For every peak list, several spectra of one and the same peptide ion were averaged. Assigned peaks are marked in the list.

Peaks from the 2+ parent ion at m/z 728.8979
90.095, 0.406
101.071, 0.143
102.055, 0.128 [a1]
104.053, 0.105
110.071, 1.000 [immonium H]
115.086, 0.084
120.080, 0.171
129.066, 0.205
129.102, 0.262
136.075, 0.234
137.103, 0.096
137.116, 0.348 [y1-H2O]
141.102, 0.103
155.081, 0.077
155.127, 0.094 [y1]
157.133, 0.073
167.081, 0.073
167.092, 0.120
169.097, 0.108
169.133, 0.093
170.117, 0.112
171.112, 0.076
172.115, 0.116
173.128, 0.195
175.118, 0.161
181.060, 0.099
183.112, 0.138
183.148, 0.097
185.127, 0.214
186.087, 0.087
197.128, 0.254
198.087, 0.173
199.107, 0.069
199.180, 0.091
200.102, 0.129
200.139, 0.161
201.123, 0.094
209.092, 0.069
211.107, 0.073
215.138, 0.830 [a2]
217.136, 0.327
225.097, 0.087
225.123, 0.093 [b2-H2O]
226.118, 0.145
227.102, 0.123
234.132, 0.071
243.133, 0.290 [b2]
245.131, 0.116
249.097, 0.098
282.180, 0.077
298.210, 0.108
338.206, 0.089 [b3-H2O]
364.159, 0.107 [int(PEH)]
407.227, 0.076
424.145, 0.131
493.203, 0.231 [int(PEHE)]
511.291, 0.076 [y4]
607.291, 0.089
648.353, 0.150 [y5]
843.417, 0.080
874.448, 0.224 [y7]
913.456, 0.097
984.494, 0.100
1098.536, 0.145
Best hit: EILNLPEHELNK(+8.01)
ID confidence: 0.90
Modifications: a heavy SILAC label on K12 | Formula: C58[13C]6H105N15[15N]2O21 | Monoisotopic mass: 1455.7813 Da | Backbone bonds with an ion: 5 of 11

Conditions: Species: Escherichia coli. Fragmentation: HCD.